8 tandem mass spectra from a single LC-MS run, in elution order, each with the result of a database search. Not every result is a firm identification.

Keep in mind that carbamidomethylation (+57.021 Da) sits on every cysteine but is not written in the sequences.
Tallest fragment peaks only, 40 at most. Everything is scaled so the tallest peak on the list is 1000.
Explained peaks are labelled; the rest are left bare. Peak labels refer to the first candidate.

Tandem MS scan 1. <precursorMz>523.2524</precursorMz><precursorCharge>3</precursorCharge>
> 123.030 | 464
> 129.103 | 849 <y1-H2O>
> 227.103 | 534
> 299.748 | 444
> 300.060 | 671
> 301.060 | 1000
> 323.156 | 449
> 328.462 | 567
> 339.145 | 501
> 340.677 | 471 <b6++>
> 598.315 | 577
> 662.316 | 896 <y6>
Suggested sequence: LGKDHEPEPAM[+15.9949]AEK
P(correct): 0.60
Precursor neutral mass: 1566.735 Da

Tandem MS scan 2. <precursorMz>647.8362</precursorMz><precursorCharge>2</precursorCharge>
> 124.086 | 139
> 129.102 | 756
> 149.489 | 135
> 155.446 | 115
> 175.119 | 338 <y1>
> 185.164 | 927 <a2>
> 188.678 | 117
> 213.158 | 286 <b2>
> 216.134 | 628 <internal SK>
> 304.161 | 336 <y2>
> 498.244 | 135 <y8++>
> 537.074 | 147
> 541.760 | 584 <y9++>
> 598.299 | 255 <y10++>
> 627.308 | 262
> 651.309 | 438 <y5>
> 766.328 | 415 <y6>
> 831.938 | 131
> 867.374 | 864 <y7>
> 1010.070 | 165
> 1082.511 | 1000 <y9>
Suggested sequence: VISKTDFAEER
P(correct): 0.99
Calculated mass: 1293.6565 Da | Error: +1.1 ppm | Share of listed intensity explained: 76% | Precursor neutral mass: 1293.658 Da | Residues whose order the peaks leave open: F7-E9

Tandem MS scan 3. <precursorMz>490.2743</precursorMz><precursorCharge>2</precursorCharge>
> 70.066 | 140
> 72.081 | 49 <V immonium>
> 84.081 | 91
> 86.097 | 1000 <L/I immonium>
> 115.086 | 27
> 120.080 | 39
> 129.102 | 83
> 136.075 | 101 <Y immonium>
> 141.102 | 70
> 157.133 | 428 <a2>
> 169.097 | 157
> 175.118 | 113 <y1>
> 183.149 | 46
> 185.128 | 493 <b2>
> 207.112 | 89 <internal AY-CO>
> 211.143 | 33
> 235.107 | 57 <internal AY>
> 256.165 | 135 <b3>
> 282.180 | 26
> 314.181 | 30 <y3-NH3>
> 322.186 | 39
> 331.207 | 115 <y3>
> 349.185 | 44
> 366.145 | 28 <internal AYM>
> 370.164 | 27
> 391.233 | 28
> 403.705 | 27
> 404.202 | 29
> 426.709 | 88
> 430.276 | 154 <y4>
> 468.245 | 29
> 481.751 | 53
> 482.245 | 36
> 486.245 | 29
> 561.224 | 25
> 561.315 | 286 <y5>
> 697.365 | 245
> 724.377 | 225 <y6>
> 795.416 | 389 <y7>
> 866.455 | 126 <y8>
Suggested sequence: LAAYMVGVR
P(correct): 0.99
Calculated mass: 978.5321 Da | Error: +2.0 ppm | Share of listed intensity explained: 73% | Precursor neutral mass: 978.534 Da | Residues whose order the peaks leave open: G7-V8

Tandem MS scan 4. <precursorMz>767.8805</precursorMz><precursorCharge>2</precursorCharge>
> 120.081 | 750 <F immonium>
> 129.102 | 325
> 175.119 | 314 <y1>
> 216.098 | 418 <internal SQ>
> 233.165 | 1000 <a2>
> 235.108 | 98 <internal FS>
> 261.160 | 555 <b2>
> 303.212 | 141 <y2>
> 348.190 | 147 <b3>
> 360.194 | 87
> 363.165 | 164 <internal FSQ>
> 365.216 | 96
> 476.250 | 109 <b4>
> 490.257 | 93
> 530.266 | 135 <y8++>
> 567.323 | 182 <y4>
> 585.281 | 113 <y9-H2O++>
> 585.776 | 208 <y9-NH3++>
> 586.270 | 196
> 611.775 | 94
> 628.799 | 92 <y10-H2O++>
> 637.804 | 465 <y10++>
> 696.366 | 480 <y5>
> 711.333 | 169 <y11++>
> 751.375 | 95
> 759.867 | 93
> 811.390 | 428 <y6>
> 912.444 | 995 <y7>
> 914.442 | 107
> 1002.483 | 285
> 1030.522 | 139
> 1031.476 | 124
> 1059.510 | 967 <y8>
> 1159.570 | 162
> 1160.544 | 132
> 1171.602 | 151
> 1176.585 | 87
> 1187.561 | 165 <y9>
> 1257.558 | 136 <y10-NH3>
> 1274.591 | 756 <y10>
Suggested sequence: LFSQFTDEYTKR
P(correct): 0.99
Calculated mass: 1533.7464 Da | Error: +0.1 ppm | Share of listed intensity explained: 80% | Precursor neutral mass: 1533.746 Da | Residues whose order the peaks leave open: Y9-T10

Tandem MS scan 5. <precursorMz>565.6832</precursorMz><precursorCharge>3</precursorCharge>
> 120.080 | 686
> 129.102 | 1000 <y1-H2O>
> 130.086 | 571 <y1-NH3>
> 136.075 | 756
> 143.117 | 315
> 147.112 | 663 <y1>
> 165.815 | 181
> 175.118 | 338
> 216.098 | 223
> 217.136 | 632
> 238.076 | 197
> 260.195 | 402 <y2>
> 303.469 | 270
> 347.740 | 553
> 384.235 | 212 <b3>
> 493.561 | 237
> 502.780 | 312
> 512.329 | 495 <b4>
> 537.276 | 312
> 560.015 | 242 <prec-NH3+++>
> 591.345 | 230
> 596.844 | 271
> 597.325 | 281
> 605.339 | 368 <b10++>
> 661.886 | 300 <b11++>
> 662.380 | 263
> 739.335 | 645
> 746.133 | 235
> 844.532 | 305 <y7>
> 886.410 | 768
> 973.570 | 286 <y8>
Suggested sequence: RLNKPLELMNIILK
P(correct): 0.99
Calculated mass: 1694.0277 Da | Error: +0.1 ppm | Share of listed intensity explained: 39% | Precursor neutral mass: 1694.028 Da | Residues whose order the peaks leave open: R1-N3, P5-L6, L8-N10

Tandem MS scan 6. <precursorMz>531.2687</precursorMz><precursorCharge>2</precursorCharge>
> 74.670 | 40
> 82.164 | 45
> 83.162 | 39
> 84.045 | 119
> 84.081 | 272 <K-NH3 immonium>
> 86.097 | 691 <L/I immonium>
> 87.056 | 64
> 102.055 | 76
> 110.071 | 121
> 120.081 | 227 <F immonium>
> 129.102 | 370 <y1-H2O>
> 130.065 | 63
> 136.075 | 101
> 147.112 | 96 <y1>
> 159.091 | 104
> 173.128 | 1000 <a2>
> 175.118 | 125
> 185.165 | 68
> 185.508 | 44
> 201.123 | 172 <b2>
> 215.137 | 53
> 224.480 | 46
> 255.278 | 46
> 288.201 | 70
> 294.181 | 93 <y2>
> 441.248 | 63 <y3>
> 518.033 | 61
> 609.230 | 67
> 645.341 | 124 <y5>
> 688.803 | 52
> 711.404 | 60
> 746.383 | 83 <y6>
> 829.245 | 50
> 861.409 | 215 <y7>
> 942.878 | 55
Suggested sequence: SIDTGFFFK
P(correct): 0.99
Calculated mass: 1060.5229 Da | Error: -0.1 ppm | Share of listed intensity explained: 68% | Precursor neutral mass: 1060.523 Da | Residues whose order the peaks leave open: S1-I2, G5-F6

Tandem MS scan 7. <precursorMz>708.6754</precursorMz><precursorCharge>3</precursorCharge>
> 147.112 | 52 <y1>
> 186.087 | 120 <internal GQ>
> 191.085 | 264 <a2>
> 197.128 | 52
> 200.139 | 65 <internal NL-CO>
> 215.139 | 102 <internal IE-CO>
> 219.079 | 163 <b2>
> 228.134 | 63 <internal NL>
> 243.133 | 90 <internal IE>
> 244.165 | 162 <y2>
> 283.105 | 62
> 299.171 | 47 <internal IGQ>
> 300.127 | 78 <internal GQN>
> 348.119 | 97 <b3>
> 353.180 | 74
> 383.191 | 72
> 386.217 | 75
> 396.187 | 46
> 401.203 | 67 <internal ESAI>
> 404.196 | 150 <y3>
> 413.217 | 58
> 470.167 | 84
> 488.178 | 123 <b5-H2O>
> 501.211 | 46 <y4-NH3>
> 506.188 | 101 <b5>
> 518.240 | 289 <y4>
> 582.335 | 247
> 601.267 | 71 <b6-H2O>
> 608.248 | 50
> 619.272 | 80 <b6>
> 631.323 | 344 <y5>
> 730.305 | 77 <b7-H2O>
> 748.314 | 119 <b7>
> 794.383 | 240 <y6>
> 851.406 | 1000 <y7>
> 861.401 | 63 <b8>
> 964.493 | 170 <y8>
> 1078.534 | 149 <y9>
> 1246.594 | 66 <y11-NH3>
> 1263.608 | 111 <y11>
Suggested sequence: SMESAIEIGQNLGYINCPK
P(correct): 0.99
Calculated mass: 2123.0027 Da | Error: +0.8 ppm | Share of listed intensity explained: 85% | Precursor neutral mass: 2123.004 Da | Residues whose order the peaks leave open: S1-M2, S4-A5, G9-Q10

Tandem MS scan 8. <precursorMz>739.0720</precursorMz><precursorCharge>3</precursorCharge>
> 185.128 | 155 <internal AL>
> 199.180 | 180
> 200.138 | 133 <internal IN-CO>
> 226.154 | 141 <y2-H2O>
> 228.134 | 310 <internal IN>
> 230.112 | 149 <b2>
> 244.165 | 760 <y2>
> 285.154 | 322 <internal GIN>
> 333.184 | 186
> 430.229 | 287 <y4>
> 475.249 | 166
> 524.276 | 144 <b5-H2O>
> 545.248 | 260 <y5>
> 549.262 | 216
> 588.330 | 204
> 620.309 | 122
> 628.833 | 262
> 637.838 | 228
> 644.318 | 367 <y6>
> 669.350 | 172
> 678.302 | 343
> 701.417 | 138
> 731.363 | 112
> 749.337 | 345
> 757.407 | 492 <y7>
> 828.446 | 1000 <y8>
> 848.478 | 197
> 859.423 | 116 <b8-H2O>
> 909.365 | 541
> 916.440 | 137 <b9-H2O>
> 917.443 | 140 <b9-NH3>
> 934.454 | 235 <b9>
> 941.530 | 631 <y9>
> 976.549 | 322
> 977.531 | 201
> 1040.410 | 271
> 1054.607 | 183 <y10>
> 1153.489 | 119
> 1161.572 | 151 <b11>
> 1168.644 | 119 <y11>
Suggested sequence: QTALQTSFGINLLALVDGEPK
P(correct): 0.99
Calculated mass: 2214.1896 Da | Error: +2.1 ppm | Share of listed intensity explained: 59% | Precursor neutral mass: 2214.194 Da | Residues whose order the peaks leave open: Q1-T2, A3-G9, G18-E19, P20-K21

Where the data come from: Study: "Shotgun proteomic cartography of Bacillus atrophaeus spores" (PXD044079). The specimen is from Bacillus atrophaeus ATCC 9372. Experimental condition: strain: ATCC 9372; material: spores; extract: SDS-PAGE single band, trypsin digest. Enzyme: trypsin. Spectra from Q Exactive HF.